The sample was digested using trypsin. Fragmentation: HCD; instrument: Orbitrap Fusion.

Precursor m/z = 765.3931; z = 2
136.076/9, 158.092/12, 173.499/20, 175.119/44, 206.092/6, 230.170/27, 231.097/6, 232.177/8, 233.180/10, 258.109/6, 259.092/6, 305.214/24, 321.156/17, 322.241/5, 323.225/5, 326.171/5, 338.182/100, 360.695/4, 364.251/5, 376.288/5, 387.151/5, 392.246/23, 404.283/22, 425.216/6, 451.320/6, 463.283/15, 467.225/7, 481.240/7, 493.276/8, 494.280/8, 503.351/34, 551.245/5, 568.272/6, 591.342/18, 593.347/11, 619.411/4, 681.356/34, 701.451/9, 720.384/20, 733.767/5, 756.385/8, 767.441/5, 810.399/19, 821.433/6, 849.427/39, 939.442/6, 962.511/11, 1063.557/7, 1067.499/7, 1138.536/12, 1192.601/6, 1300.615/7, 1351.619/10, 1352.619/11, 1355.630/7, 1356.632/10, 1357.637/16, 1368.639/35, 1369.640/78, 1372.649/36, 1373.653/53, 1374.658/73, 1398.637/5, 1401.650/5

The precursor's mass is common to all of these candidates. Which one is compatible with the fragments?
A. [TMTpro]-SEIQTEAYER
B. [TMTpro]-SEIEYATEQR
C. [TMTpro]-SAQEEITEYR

Answer C: [TMTpro]-SAQEEITEYR. b and y ions matched: 5 for A, 3 for B and 17 for C.

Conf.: 99%
Annotated peaks: 175.12 [y1 +R]; 338.18 [y2 +Y]; 467.23 [y3 +E]; 568.27 [y4 +T]; 681.36 [y5 +I]; 810.40 [y6 +E]; 939.44 [y7 +E]; 1067.50 [y8 +Q]; 1138.54 [y9 +A]; 392.25 [b1 +[TMTpro]-S]; 463.28 [b2 +A]; 591.34 [b3 +Q]; 720.38 [b4 +E]; 849.43 [b5 +E]; 962.51 [b6 +I]; 1063.56 [b7 +T]; 1192.60 [b8 +E]; 158.09 [y1-NH3]; 321.16 [y2-NH3]; 551.25 [y4-NH3]; 364.25 [a1]; 821.43 [a5]; 756.39 [parent-H2O++]; 231.10 [internal TE]; 258.11 [internal QE]; 259.09 [internal EE]; 387.15 [internal QEE]; 136.08 [Y immonium]; 305.21 [cleaved tag]